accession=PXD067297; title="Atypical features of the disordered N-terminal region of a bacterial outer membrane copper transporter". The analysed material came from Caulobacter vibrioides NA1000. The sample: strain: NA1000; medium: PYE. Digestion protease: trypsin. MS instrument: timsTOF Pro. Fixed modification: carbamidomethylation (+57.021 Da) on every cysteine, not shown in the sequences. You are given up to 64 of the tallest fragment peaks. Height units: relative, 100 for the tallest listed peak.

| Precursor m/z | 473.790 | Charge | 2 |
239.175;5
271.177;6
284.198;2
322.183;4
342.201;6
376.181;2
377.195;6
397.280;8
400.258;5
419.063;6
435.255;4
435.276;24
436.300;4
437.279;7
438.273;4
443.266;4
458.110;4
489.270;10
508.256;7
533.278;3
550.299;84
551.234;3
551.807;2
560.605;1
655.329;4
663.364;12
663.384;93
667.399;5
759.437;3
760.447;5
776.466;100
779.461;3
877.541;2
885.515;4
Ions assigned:
y3	435.276
y4	550.299
y5	663.384
y6	776.466
y7²⁺	438.273
b3	284.198
b4	397.280
y2-NH3	271.177
y4-NH3	533.278
y6-NH3	759.437
internal LLD	342.201
internal LLDF	489.270
Ranked matches: {"AVLLDFLR": "near certain"}
Monoisotopic mass: 945.5648 Da
Intensity explained: 78%
Backbone bonds with an ion: 5 of 7
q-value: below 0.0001
Protein's organism: Caulobacter vibrioides
Stretches of unproven order: F6-R8